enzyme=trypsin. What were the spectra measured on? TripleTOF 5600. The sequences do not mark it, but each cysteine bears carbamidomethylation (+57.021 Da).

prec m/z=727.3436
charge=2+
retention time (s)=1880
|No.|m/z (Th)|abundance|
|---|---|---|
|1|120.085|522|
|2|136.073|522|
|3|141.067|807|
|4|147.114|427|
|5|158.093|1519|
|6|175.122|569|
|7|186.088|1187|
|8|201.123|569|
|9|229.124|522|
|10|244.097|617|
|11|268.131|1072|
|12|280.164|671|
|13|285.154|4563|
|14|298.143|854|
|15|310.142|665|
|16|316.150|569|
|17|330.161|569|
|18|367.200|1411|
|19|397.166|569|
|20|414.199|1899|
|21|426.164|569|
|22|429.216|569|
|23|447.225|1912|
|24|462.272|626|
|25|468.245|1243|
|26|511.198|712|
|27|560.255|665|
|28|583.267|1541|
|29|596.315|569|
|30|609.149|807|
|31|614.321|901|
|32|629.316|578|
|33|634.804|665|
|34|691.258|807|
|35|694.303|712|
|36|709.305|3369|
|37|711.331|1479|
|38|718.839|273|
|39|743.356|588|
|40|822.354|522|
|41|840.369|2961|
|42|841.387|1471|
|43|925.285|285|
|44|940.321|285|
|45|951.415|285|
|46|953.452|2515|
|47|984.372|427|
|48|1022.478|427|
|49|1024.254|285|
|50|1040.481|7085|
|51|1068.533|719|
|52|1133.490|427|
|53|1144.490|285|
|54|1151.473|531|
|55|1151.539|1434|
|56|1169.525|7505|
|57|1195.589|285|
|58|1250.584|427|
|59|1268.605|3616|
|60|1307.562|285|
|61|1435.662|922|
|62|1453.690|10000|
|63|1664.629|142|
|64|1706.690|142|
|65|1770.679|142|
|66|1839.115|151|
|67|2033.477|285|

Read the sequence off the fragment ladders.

Converting the precursor at m/z 727.3436 (2+) to neutral mass gives 1452.673 Da.

y ions: C-terminus first, starting mass water plus a proton (19.018):
y1 147.114: +128.096 = K
y3 367.200: +220.086 = a gap that fits G + Y (order open)
y4 468.245: +101.045 = T
y5 583.267: +115.022 = D
y6 711.331: +128.064 = Q
y7 840.369: +129.038 = E
y8 953.452: +113.083 = L/I
y9 1040.481: +87.029 = S
y10 1169.525: +129.044 = E
y11 1268.605: +99.080 = V
Last y -> MH+ (whole peptide): 185.07 = a gap that fits A + N, or G + Q (order open)

Starting from a proton (1.007), the b series reads from the N-terminus:
b2 186.088: +185.081 = a gap that fits A + N, or G + Q (order open)
b3 285.154: +99.066 = V
b4 414.199: +129.045 = E
b6 614.321: +200.122 = a gap that fits L/I + S, or T + V (order open)
b7 743.356: +129.035 = E
b? 1307.562: +564.206 = a gap of unknown composition
Remainder from the last b ion to MH+ minus water: 128.11 = K

Sequence with mass gaps: [gap 185.081]VESLEQDT[gap 220.086]K. Any L could be I.

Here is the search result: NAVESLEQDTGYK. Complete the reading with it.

The gap of 185.081 is NA, calculated 185.080.
The gap of 220.086 is GY, calculated 220.085.
Whole peptide: calculated 1452.673 Da, measured 1452.673.

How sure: 99%
Explained peaks:
- y1, 147.114
- y3, 367.200
- y4, 468.245
- y5, 583.267
- y6, 711.331
- y7, 840.369
- y8, 953.452
- y9, 1040.481
- y10, 1169.525
- y11, 1268.605
- y11²⁺, 634.804
- b2, 186.088
- b3, 285.154
- b4, 414.199
- b6, 614.321
- b7, 743.356
- b11, 1144.490
- b12, 1307.562
- y6-NH3, 694.303
- y7-H2O, 822.354
- y9-H2O, 1022.478
- y10-H2O, 1151.539
- y11-H2O, 1250.584
- b3-NH3, 268.131
- b4-NH3, 397.166
- b6-H2O, 596.315
- a2, 158.093
- p-NH3²⁺, 718.839
- int(SL), 201.123
- int(VES), 316.150